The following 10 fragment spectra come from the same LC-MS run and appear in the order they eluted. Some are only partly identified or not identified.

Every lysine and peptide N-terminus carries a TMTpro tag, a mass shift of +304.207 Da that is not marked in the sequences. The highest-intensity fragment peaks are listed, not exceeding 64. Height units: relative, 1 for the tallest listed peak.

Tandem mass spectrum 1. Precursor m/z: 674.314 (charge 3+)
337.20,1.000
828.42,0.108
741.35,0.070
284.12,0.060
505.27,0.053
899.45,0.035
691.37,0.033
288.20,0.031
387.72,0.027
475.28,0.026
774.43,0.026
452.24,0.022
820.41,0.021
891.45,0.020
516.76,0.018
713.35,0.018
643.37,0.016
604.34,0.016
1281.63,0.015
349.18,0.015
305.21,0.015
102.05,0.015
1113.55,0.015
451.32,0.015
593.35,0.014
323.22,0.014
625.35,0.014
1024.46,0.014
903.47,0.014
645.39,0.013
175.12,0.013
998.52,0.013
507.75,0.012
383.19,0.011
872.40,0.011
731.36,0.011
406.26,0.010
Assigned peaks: [(102.05, "immonium E"), (175.12, "y1"), (305.21, "whole tag"), (349.18, "y3"), (406.26, "b1"), (505.27, "y5"), (604.34, "y6"), (645.39, "b4-98"), (691.37, "y7"), (774.43, "b5-98"), (820.41, "y8"), (872.40, "b5"), (891.45, "y9"), (903.47, "b6-98")]
Rank 1: TLS(+79.97)GEEEAESVGVSSR
Posterior probability: 0.85
Competing matches: other [0.15]
Explained intensity: 15%
Backbone bonds with an ion: 9 of 15

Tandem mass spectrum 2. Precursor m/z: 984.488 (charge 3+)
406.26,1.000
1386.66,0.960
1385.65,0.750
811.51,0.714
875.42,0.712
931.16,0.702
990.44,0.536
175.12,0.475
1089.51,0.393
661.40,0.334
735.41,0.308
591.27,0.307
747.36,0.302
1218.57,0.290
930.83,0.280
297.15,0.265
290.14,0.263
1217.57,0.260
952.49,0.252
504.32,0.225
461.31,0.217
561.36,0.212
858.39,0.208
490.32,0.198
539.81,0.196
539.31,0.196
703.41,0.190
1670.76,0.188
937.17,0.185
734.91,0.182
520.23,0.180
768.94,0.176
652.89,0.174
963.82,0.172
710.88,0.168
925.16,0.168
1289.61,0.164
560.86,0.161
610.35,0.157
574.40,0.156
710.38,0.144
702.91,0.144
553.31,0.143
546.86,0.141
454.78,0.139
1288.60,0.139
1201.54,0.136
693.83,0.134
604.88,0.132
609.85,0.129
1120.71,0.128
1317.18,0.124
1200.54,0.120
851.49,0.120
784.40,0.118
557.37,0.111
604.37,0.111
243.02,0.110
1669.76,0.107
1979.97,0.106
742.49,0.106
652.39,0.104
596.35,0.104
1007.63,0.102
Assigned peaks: [(175.12, "y1"), (290.14, "y2"), (297.15, "internal PAQ"), (406.26, "b5-98^2"), (454.78, "b6-98^2"), (461.31, "b1"), (504.32, "b7-98^2"), (520.23, "y4"), (553.31, "b7^2"), (557.37, "b2-17"), (560.86, "b8-98^2"), (561.36, "b8-98^2 iso1"), (574.40, "b2"), (591.27, "y5"), (604.37, "b9-98^2"), (604.88, "b9-98^2 iso1"), (609.85, "b8^2"), (610.35, "b8^2 iso1"), (661.40, "b10-98^2"), (710.38, "b10^2"), (710.88, "b10^2 iso1"), (734.91, "b11-98^2"), (735.41, "b11-98^2 iso1"), (742.49, "b4"), (747.36, "y7"), (811.51, "b5-98"), (858.39, "y8-17"), (875.42, "y8"), (990.44, "y9"), (1007.63, "b7-98"), (1089.51, "y10"), (1120.71, "b8-98"), (1200.54, "y11-17"), (1201.54, "y11-17 iso1"), (1217.57, "y11"), (1218.57, "y11 iso1"), (1288.60, "y12"), (1289.61, "y12 iso1"), (1385.65, "y13"), (1386.66, "y13 iso1"), (1669.76, "y16-64"), (1670.76, "y16-64 iso1")]
Rank 1: RLPAS(+79.97)PVISNM(+15.99)PAQVDQGVATEDR
Posterior probability: 0.99
Explained intensity: 74%
Backbone bonds with an ion: 17 of 23

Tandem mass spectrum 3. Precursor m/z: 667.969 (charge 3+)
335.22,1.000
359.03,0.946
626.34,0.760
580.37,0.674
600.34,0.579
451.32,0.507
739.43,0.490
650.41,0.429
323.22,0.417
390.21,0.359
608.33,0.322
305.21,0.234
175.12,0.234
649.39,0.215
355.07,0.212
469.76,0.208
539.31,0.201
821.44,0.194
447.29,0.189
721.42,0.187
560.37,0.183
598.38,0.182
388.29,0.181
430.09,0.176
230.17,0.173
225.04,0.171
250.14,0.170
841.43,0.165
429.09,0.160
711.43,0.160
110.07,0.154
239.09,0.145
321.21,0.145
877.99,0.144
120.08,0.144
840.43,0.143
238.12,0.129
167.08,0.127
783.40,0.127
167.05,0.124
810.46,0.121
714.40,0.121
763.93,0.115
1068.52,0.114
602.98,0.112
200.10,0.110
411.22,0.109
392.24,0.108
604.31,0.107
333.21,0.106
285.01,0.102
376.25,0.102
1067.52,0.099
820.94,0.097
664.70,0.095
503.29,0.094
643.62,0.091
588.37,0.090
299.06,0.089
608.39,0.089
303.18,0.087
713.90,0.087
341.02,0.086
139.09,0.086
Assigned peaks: [(120.08, "immonium F"), (175.12, "y1"), (303.18, "y2"), (305.21, "whole tag"), (390.21, "y3"), (392.24, "b1"), (503.29, "y4"), (539.31, "b2"), (600.34, "y5"), (608.33, "b3-18"), (626.34, "b3"), (711.43, "a4"), (721.42, "b4-18"), (739.43, "b4"), (783.40, "y7-98"), (810.46, "b5"), (840.43, "y8-98")]
Rank 1: SFSLAS(+79.97)SGNS(+79.97)PISQR
Posterior probability: 0.55
Competing matches: SFSLASS(+79.97)GNS(+79.97)PISQR [0.45]

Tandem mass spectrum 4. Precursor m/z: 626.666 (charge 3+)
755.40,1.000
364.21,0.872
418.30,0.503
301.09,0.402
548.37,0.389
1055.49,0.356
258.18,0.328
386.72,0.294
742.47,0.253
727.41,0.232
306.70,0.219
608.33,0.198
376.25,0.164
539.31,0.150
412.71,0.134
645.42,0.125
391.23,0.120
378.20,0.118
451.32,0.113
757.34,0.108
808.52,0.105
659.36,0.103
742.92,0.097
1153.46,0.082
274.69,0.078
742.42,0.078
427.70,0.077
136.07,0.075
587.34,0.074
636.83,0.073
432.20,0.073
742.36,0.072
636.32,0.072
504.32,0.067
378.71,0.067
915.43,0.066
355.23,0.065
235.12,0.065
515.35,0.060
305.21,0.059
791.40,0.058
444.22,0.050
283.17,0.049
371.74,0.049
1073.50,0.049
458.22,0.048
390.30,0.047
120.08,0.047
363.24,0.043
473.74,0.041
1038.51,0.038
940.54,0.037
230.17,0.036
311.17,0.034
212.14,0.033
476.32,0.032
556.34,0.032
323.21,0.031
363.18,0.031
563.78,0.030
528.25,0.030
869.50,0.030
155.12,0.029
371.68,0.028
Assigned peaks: [(136.07, "immonium Y"), (274.69, "y2^2"), (305.21, "whole tag"), (390.30, "a1"), (418.30, "b1"), (451.32, "y1"), (548.37, "y2"), (659.36, "b4-98"), (757.34, "b4"), (869.50, "b6-98"), (940.54, "b7-98"), (1038.51, "b7")]
Rank 1: IGS(+79.97)DPLAYEPK
Posterior probability: 0.95
Explained intensity: 19%
Backbone bonds with an ion: 5 of 10

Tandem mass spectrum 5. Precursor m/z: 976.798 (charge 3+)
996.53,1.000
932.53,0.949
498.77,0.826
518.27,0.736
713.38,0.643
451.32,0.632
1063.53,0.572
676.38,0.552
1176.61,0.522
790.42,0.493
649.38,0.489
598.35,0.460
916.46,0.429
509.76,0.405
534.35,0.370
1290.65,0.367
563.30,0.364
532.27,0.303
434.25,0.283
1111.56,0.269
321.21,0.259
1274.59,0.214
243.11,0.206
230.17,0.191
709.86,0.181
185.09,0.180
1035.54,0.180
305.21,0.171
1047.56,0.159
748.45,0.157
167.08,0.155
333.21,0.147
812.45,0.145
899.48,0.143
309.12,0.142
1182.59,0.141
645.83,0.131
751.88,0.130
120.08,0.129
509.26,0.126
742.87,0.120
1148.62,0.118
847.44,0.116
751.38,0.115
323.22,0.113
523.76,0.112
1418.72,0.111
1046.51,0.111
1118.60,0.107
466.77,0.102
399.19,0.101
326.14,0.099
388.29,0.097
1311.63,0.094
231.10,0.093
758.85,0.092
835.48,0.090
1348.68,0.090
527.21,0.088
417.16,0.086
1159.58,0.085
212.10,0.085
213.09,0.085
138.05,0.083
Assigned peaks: [(120.08, "immonium F"), (167.08, "internal PS-18"), (185.09, "internal PS"), (213.09, "internal DP"), (231.10, "internal TE"), (243.11, "internal NQ"), (305.21, "whole tag"), (399.19, "internal DPSV"), (417.16, "internal TEAD"), (434.25, "b1"), (451.32, "y1"), (466.77, "y6-64^2"), (498.77, "y6^2"), (534.35, "y2-64"), (563.30, "b2"), (598.35, "y2"), (649.38, "y3-64"), (676.38, "b3"), (713.38, "y3"), (748.45, "y4-64"), (790.42, "b4"), (812.45, "y4"), (835.48, "y5-64"), (847.44, "b5"), (899.48, "y5"), (916.46, "b6-98"), (932.53, "y6-64"), (996.53, "y6"), (1047.56, "y7-64"), (1063.53, "b7-98"), (1111.56, "y7"), (1118.60, "y8-64"), (1176.61, "b8-98"), (1182.59, "y8"), (1274.59, "b8"), (1290.65, "b9-98"), (1311.63, "y9"), (1348.68, "y10-64"), (1418.72, "b10-98")]
Rank 1: EELNGS(+79.97)FLNQTEADPSVDM(+15.99)K
Posterior probability: 0.99
Explained intensity: 74%
Backbone bonds with an ion: 15 of 19

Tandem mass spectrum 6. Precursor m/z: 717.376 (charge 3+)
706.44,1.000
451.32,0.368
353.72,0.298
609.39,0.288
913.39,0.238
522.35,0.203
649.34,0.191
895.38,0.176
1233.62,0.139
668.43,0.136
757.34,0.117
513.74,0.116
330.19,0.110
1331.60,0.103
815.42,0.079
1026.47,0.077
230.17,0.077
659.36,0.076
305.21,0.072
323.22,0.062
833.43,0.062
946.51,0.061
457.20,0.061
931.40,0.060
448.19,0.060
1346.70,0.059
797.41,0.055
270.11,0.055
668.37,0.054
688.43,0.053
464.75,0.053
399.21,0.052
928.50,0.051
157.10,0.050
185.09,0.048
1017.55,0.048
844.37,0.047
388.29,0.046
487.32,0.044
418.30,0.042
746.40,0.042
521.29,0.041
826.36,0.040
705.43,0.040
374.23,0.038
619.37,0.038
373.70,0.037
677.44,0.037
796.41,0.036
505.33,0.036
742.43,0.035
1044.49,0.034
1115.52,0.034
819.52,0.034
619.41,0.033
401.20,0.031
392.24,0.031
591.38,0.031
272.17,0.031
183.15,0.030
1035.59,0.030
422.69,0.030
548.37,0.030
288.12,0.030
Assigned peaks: [(157.10, "internal PS-28"), (185.09, "internal PS"), (270.11, "internal ATD-18"), (288.12, "internal ATD"), (305.21, "whole tag"), (353.72, "y4^2"), (401.20, "internal LATD"), (451.32, "y1"), (487.32, "b2-98"), (505.33, "y2-17"), (522.35, "y2"), (591.38, "y3-18"), (609.39, "y3"), (659.36, "b4-98"), (688.43, "y4-18"), (706.44, "y4"), (746.40, "b5-98"), (757.34, "b4"), (819.52, "y5"), (826.36, "b5-18"), (833.43, "b6-98"), (844.37, "b5"), (913.39, "b6-18"), (931.40, "b6"), (946.51, "b7-98"), (1017.55, "b8-98"), (1026.47, "b7-18"), (1035.59, "y7"), (1044.49, "b7"), (1115.52, "b8"), (1233.62, "b10-98"), (1331.60, "b10"), (1346.70, "b11-98")]
Rank 1: S(+79.97)LGDSSLATDLPSAK
Posterior probability: 0.55
Competing matches: other [0.45]

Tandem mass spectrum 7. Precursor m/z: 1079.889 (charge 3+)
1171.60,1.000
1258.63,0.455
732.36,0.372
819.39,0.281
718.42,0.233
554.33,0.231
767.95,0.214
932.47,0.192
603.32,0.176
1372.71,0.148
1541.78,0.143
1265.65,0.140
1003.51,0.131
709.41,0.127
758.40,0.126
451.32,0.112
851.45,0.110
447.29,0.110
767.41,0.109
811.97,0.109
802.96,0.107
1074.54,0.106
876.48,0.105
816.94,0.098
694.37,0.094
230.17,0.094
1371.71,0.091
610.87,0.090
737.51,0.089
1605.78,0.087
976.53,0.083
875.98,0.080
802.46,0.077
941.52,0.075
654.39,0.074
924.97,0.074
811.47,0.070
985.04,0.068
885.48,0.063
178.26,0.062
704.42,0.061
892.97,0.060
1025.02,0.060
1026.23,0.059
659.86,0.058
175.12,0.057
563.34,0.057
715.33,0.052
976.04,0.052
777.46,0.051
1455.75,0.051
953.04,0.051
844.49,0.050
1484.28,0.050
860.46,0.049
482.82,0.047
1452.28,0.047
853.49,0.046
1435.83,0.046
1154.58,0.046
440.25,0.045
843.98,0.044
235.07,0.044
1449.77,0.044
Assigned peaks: [(175.12, "y1"), (235.07, "internal SM(+15.99)"), (440.25, "internal PAALS"), (447.29, "b3-98^2"), (554.33, "b5-98^2"), (603.32, "b5^2"), (610.87, "b6-98^2"), (654.39, "b7-98^2"), (659.86, "b6^2"), (694.37, "b7-18^2"), (715.33, "y7-17"), (718.42, "b8-98^2"), (732.36, "y7"), (737.51, "b1"), (758.40, "b8-18^2"), (767.41, "b8^2"), (767.95, "b9-98^2"), (811.47, "b10-98^2"), (811.97, "b10-98^2 iso1"), (816.94, "b9^2"), (819.39, "y8"), (851.45, "b10-18^2"), (860.46, "b10^2"), (924.97, "b11-18^2"), (932.47, "y9"), (941.52, "b12-98^2"), (985.04, "b13-98^2"), (1003.51, "y10"), (1025.02, "b13-18^2"), (1074.54, "y11"), (1154.58, "y12-17"), (1171.60, "y12"), (1258.63, "y13"), (1371.71, "y14"), (1372.71, "y14 iso1"), (1435.83, "b8-98"), (1541.78, "y16-64"), (1605.78, "y16")]
Rank 1: KSS(+79.97)VDLSQVSM(+15.99)LSPAALSPASSSQR
Posterior probability: 0.60
Competing matches: KS(+79.97)SVDLSQVSM(+15.99)LSPAALSPASSSQR [0.35]

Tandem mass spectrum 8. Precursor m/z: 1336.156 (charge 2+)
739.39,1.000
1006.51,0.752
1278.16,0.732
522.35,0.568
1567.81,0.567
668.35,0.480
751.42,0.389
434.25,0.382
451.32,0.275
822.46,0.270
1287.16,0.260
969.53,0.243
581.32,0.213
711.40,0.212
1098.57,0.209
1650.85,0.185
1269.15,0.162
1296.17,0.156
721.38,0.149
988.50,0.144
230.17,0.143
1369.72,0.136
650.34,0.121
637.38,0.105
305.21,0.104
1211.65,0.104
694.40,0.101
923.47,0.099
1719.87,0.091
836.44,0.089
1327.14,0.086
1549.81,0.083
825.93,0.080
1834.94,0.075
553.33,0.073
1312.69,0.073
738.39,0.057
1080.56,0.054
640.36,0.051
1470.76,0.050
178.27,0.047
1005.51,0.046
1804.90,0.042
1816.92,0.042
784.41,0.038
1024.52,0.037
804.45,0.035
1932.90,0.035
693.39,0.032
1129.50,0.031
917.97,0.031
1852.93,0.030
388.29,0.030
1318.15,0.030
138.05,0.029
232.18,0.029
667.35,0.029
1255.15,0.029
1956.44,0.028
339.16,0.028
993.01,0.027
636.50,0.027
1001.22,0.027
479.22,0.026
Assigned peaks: [(305.21, "whole tag"), (434.25, "b1"), (451.32, "y1"), (522.35, "y2"), (553.33, "a2"), (581.32, "b2"), (637.38, "y3"), (640.36, "a3"), (650.34, "b3-18"), (668.35, "b3"), (694.40, "y4"), (711.40, "a4"), (721.38, "b4-18"), (739.39, "b4"), (751.42, "y5"), (784.41, "y13^2"), (804.45, "y6-18"), (822.46, "y6"), (825.93, "y14-98^2"), (836.44, "b5"), (917.97, "y16-98^2"), (923.47, "b6"), (969.53, "y7"), (1006.51, "b7-98"), (1080.56, "y8-18"), (1098.57, "y8"), (1211.65, "y9"), (1287.16, "precursor-98^2"), (1312.69, "y10"), (1327.14, "precursor-18^2"), (1369.72, "y11"), (1470.76, "y12"), (1549.81, "y13-18"), (1567.81, "y13"), (1650.85, "y14-98"), (1834.94, "y16-98"), (1932.90, "y16")]
Rank 1: EFSAPST(+79.97)PTGTLEFAGGDAK
Posterior probability: 0.99
Explained intensity: 78%
Backbone bonds with an ion: 19 of 19

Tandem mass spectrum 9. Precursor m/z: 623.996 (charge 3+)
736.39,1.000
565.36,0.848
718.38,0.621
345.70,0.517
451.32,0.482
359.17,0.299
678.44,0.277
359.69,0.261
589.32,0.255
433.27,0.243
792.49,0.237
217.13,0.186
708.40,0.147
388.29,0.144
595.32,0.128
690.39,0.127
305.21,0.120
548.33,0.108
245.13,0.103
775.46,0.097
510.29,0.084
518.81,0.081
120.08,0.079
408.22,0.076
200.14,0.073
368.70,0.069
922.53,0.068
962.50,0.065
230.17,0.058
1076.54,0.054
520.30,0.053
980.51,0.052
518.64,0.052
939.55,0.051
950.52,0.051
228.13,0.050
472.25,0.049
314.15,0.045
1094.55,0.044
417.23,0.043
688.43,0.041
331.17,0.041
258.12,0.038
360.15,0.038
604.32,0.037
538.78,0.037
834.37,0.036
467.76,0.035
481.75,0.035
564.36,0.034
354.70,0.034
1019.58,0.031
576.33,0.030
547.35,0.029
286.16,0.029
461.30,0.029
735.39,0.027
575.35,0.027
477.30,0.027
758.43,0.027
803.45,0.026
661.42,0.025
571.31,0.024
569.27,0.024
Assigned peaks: [(120.08, "immonium F"), (200.14, "internal NL-28"), (217.13, "internal FP-28"), (228.13, "internal NL"), (245.13, "internal FP"), (305.21, "whole tag"), (359.17, "internal PFN"), (433.27, "b1"), (451.32, "y1"), (472.25, "internal PFNL"), (510.29, "y6-17^2"), (518.81, "y6^2"), (520.30, "b2"), (547.35, "y2-18"), (548.33, "y2-17"), (565.36, "y2"), (589.32, "b3-98"), (661.42, "y3-17"), (678.44, "y3"), (736.39, "b4-98"), (775.46, "y4-17"), (792.49, "y4"), (834.37, "b4"), (922.53, "y5-17"), (939.55, "y5"), (980.51, "b6-98"), (1019.58, "y6-17"), (1094.55, "b7-98")]
Rank 1: QSS(+79.97)FPFNLNK
Posterior probability: 0.98
Explained intensity: 62%
Backbone bonds with an ion: 8 of 9

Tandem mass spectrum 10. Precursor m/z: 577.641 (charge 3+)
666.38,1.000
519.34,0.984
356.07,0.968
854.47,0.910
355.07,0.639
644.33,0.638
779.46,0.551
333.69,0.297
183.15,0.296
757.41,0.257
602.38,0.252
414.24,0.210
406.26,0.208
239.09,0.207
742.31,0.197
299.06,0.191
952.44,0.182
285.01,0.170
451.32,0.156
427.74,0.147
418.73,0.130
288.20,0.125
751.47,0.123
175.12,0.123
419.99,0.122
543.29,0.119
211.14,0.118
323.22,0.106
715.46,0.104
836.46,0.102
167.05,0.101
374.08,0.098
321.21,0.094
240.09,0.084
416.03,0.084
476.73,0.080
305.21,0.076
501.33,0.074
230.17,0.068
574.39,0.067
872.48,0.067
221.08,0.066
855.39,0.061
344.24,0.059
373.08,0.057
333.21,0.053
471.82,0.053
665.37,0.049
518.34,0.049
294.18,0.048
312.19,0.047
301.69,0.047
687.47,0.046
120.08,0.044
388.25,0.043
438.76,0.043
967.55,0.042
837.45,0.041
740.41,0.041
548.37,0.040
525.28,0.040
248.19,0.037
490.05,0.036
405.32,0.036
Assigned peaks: [(175.12, "y1"), (183.15, "internal LP-28"), (211.14, "internal LP"), (288.20, "y2"), (294.18, "internal PLT-18"), (305.21, "whole tag"), (312.19, "internal PLT"), (406.26, "b1"), (414.24, "y4-98"), (427.74, "y8-98^2"), (476.73, "y8^2"), (501.33, "b2-18"), (519.34, "b2"), (543.29, "y5-98"), (602.38, "b3-64"), (644.33, "y6-98"), (666.38, "b3"), (715.46, "b4-64"), (742.31, "y6"), (751.47, "a4"), (757.41, "y7-98"), (779.46, "b4"), (854.47, "y8-98"), (855.39, "y7"), (952.44, "y8"), (967.55, "y9-98")]
Rank 1: TLM(+15.99)LPLTEGS(+79.97)LR
Posterior probability: 0.98
Explained intensity: 60%
Backbone bonds with an ion: 8 of 11

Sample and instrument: Sample conditions: fraction: 7. Peptides were generated by digestion with trypsin. The method of fragmentation was HCD.